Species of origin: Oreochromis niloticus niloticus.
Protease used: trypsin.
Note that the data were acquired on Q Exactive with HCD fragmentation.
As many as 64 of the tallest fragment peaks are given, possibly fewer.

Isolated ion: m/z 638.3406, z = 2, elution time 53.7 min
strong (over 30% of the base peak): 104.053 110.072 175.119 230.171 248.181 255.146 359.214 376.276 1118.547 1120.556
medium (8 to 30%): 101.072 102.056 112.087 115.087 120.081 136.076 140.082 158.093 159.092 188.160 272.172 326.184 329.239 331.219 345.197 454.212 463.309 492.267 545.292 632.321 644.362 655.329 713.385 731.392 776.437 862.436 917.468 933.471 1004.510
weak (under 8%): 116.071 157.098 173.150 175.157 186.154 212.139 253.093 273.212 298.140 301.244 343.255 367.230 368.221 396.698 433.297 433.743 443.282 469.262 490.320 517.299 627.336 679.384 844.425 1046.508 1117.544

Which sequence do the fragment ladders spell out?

Neutral mass 1274.667 Da (precursor m/z 638.3406, 2+).

y series, read from the C-terminus, starting from water plus a proton (19.018):
y1 175.119: +156.101 = R
y2 272.172: +97.053 = P
y? 632.321: +360.149 = a gap of unknown composition
y? 917.468: +285.147 = a gap that may be E + R, or V + W (this step gives no order)
Last y ion to whole peptide (MH+): 358.21 = E with the terminal +229.16

b ladder, read from the N-terminal end, beginning with a proton (1.007):
b1 359.214: +358.207 = E with the terminal +229.16
b2 545.292: +186.078 = W
b3 644.362: +99.070 = V
b4 731.392: +87.030 = S
b5 862.436: +131.044 = M
b6 933.471: +71.035 = A
b7 1004.510: +71.039 = A
From the last b ion up to MH+ less water: 253.15 = a gap that may be P + R (this step gives no order)

We match the spectrum to (+229.16)-EWVSMAAPR, calculated mass 1274.664 Da.

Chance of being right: 0.99
Peak annotations: 102.056 immonium E, 104.053 immonium M, 112.087 immonium R-NH3, 158.093 y1-NH3, 159.092 immonium W, 175.119 y1, 230.171 tag ion, 255.146 y2-NH3, 272.172 y2, 326.184 y3-NH3, 331.219 a1, 359.214 b1, 517.299 a2, 545.292 b2, 632.321 y6, 644.362 b3, 713.385 b4-H2O, 731.392 b4, 844.425 b5-H2O, 862.436 b5, 917.468 y8, 933.471 b6, 1004.510 b7